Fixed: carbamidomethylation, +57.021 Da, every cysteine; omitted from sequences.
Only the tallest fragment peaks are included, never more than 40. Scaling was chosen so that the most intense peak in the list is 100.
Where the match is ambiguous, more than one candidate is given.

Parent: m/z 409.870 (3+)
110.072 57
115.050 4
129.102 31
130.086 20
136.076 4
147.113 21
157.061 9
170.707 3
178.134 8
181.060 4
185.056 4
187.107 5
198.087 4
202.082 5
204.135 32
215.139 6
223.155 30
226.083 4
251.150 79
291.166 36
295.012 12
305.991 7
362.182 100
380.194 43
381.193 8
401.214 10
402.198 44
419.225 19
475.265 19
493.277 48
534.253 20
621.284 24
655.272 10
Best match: HIELNSDQSGK - 0.99
PTMs: none | Elemental formula: C50H82N16O20 | Monoisotopic mass: 1226.5891 Da | Matched intensity: 88% | Cleavages seen: 9 of 10 | Source protein: Sodium-coupled monocarboxylate transporter 1 (SLC5A8, Q8N695)
Labelled peaks:
m/z 362.182: b3-H2O
m/z 251.150: b2
m/z 110.072: imm(H)
m/z 493.277: b4
m/z 402.198: y4-NH3
m/z 380.194: b3
m/z 291.166: y3
m/z 204.135: y2
m/z 129.102: y1-H2O
m/z 223.155: a2
m/z 621.284: y6
m/z 147.113: y1
m/z 130.086: y1-NH3
m/z 534.253: y5
m/z 475.265: b4-H2O
m/z 419.225: y4
m/z 401.214: y4-H2O
m/z 187.107: y2-NH3
m/z 202.082: NS internal

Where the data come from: Biological source: Homo sapiens. Fragmented by HCD.